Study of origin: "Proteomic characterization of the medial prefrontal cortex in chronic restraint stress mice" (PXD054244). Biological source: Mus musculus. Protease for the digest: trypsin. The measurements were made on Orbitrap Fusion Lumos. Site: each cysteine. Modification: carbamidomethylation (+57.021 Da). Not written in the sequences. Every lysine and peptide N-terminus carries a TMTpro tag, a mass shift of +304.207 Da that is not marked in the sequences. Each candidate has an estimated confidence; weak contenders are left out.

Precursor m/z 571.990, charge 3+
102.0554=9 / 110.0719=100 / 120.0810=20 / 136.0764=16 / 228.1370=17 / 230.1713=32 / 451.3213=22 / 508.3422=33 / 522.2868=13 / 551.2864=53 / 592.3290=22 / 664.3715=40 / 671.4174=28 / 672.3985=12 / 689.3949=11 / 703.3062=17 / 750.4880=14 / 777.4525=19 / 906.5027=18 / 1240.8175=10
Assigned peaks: 451.32: y1 +K; 508.34: y2 +G; 671.42: y3 +Y; 551.29: b2 +MD; 664.37: b3 +L; 777.45: b4 +I; 906.50: b5 +E; 522.29: b6++ +H; 102.06: Imm-E; 110.07: Imm-H; 136.08: Imm-Y
Candidate peptides:
1) MDLIEHYGK, confident
PTMs: only the fixed ones; Elemental formula: C65[13C]14H126N14[15N]4O21S; Intensity explained: 69%; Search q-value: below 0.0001; Species: Mus musculus; Observed mass: 1712.948 Da